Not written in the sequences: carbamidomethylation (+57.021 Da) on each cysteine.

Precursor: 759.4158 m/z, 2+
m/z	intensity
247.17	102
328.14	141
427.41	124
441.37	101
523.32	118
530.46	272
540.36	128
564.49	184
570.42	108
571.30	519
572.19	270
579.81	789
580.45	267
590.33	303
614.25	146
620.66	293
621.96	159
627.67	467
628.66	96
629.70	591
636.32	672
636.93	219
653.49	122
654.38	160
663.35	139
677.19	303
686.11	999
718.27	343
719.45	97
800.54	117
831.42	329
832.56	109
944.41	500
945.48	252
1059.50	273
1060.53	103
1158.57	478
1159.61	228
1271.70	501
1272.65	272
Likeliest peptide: KM[Oxidation]NSLQLLDVLVE
Confidence: 0.99
Modifications: oxidation on M2 | Elemental formula: C66H116N16O22S | Calculated mass: 1516.8171 Da | Explained intensity: 59% | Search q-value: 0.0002 | Source protein: Elongation factor 3 (tef3, O94489) | Position in protein: 151-163 | Observed mass: 1516.817 Da | Order not shown by the fragments: K1-L5
Annotated peaks: 247.17 (y2) | 530.46 (b9^2) | 579.81 (b10^2) | 590.33 (b5) | 636.32 (b11^2) | 686.11 (b12^2) | 718.27 (b6) | 719.45 (b6 iso1) | 800.54 (y7) | 831.42 (b7) | 832.56 (b7 iso1) | 944.41 (b8) | 945.48 (b8 iso1) | 1059.50 (b9) | 1060.53 (b9 iso1) | 1158.57 (b10) | 1159.61 (b10 iso1) | 1271.70 (b11) | 1272.65 (b11 iso1)

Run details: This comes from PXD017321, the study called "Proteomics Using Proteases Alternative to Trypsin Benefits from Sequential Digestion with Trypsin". The origin of the sample is Schizosaccharomyces pombe OY26. Recorded for this sample: strain: oy26; material: whole cell lysate; extract: in-gel digest with GluC. The digesting enzyme was Glu-C. Instrument = LTQ Orbitrap Elite; fragmentation = CID. Expect fragment mass errors of up to 0.5 m/z.